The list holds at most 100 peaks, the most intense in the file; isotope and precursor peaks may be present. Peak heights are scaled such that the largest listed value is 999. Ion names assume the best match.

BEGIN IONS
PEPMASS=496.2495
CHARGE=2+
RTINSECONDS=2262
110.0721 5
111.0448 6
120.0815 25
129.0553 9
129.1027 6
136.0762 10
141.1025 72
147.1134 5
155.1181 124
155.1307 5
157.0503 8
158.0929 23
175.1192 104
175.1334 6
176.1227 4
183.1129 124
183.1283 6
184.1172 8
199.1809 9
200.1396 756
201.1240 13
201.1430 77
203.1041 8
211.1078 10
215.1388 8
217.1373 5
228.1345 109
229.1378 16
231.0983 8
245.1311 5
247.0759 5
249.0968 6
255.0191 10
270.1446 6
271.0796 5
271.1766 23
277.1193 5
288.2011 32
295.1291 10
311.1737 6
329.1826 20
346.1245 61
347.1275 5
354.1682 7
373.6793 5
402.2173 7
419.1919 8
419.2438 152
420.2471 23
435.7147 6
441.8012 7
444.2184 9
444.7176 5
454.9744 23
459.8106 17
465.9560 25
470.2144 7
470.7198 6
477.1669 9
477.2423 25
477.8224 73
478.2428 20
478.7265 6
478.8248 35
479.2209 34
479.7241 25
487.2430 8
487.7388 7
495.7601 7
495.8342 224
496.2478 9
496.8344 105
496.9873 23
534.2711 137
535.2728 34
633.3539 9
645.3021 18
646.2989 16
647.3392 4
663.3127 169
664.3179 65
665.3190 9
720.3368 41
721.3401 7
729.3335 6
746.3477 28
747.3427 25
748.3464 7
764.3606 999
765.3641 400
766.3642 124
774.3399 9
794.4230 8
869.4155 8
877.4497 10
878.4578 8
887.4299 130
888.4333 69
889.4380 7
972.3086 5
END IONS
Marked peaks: y1 = 175.12 | y2 = 288.20 | y3 = 419.24 | y4 = 534.27 | y5 = 663.31 | y6 = 764.36 | y7 = 877.45 | b2 = 228.13 | b3 = 329.18 | y1-NH3 = 158.09 | y2-NH3 = 271.18 | y3-NH3 = 402.22 | y5-H2O = 645.30 | y6-H2O = 746.35 | y6-H2O²⁺ = 373.68 | b2-NH3 = 211.11 | b3-H2O = 311.17 | a2 = 200.14 | precursor-H2O²⁺ = 487.24 | precursor-NH3²⁺ = 487.74 | precursor²⁺ = 496.25 | int(TE-CO) = 203.10 | int(IT) = 215.14 | int(ML-CO) = 217.14 | int(TE) = 231.10 | int(ML) = 245.13 | int(DM) = 247.08 | int(TED) = 346.12 | int(TEDM) = 477.17 | y1 13C = 176.12 | a2 13C = 201.14 | b2 13C = 229.14 | int(TED) 13C = 347.13 | y3 13C = 420.25 | y4 13C = 535.27 | y5 13C = 664.32 | y5 13C2 = 665.32 | y6 13C = 765.36 | y6 13C2 = 766.36 | y7 13C = 878.46
Possible sequences:
- NITEDMLR (prob. 0.99)
Calculated monoisotopic mass: 990.4804 Da; Backbone bonds with an ion: 7 of 7; Neutral mass: 990.484 Da; Stretches of unproven order: none

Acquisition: The analysed material came from Homo sapiens. Fragment ions were generated by HCD.